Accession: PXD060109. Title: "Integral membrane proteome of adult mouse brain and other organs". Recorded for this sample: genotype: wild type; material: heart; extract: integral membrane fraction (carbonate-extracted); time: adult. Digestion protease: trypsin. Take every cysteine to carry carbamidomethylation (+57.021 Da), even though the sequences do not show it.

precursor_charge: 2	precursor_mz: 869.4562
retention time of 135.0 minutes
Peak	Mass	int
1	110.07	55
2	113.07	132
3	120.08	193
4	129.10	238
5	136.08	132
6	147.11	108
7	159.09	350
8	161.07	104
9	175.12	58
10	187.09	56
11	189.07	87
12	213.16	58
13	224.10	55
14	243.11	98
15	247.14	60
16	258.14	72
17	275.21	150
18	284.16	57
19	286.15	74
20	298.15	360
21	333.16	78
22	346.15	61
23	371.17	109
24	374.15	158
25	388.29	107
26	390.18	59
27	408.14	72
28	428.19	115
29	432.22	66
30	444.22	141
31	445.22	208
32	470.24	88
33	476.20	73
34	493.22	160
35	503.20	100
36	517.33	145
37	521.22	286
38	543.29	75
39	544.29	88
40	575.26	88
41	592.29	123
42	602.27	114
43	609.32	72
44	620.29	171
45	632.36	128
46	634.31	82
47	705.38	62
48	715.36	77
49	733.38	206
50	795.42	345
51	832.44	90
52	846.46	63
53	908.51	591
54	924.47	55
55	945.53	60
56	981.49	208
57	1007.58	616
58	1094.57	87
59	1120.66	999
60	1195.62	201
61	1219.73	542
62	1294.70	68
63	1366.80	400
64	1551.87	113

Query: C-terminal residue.
K, lysine.

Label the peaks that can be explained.
147.11,y1
609.32,y5
924.47,y8
981.49,y9
1094.57,y10
1195.62,y11
1294.70,y12
258.14,b3
444.22,b4
543.29,b5
129.10,y1-H2O
592.29,y5-NH3
120.08,F immonium
159.09,W immonium

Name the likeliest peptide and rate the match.
1. TGVWVTLGSEVFDVTK (98%)

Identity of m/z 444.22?
Assignment for m/z 444.22: b4, i.e. the first 4 residues (TGVW), charge 1+.